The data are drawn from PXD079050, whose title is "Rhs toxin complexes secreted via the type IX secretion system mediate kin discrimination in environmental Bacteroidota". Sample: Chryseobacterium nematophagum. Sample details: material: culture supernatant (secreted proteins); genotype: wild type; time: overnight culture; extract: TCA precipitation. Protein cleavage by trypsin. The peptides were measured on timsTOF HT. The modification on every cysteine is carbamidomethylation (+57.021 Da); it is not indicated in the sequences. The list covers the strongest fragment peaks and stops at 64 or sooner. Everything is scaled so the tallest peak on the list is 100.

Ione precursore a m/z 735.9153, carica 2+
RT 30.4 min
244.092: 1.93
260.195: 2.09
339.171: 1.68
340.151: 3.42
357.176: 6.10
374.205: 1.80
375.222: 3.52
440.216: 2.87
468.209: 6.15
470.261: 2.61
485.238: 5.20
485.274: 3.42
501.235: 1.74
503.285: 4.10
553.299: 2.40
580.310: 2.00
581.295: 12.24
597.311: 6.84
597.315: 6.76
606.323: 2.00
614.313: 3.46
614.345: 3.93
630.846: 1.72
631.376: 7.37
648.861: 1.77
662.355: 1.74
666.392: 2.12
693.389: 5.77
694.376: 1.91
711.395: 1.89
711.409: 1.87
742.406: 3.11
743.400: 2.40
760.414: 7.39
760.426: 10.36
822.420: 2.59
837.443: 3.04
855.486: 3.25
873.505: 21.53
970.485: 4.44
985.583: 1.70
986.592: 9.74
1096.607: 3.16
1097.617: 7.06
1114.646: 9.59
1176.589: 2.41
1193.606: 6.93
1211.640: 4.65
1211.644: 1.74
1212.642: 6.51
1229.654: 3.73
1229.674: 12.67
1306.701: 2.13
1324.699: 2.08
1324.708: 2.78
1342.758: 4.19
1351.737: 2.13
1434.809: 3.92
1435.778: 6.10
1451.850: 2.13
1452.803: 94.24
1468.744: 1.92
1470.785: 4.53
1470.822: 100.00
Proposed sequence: QIDQLIEKQDIK
Estimated confidence: uncertain
Could also be: QLDQLIEKQDIK, uncertain
Neutral mass: 1469.816 Da
Fragment annotation under the best match: 260.195 (y2 +IK); 375.222 (y3 +D); 503.285 (y4 +Q); 631.376 (y5 +K); 760.414 (y6 +E); 873.505 (y7 +I); 986.592 (y8 +L); 1114.646 (y9 +Q); 1229.674 (y10 +D); 1342.758 (y11 +I); 357.176 (b3 +QID); 485.238 (b4 +Q); 711.409 (b6 +LI); 1096.607 (b9 +EKQ); 1211.640 (b10 +D); 606.323 (b10^2); 1324.708 (b11 +I); 485.274 (y4-18); 614.345 (y5-17); 742.406 (y6-18); 743.400 (y6-17); 855.486 (y7-18); 1097.617 (y9-17); 1211.644 (y10-18); 1212.642 (y10-17); 339.171 (b3-18); 340.151 (b3-17); 468.209 (b4-17); 580.310 (b5-18); 581.295 (b5-17); 693.389 (b6-18); 694.376 (b6-17); 822.420 (b7-18); 1193.606 (b10-18); 597.311 (b10-18^2); 1306.701 (b11-18); 1470.822 (precursor); 244.092 (internal-DQ); 470.261 (internal-IDQL)